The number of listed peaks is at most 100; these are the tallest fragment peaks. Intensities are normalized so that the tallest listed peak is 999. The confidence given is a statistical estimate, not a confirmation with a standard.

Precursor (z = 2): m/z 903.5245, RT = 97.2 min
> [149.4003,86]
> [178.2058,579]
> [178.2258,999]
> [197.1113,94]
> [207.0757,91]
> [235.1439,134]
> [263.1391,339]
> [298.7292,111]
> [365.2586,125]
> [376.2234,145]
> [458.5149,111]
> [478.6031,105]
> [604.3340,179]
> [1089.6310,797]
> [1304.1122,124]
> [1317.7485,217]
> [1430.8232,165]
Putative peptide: YVILDIPLLFETK[GG]K - favoured or YVILDIPLLFETKK[GG] - outside chance
Protein match: Dephospho-CoA kinase domain-containing protein (DCAKD, Q8WVC6)
Protein positions: 109-122
Fragment ions (top candidate):
m/z 235.1439: a(2)
m/z 263.1391: b(2)
m/z 376.2234: b(3)
m/z 604.3340: b(5)
m/z 1089.6310: y(8)
m/z 1317.7485: y(10)
m/z 1430.8232: y(11)

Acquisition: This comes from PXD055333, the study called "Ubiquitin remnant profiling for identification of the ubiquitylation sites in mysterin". Sample origin: Homo sapiens. Peptides were produced with trypsin as the protease. Fragmentation by HCD; spectra measured on Orbitrap Fusion Lumos.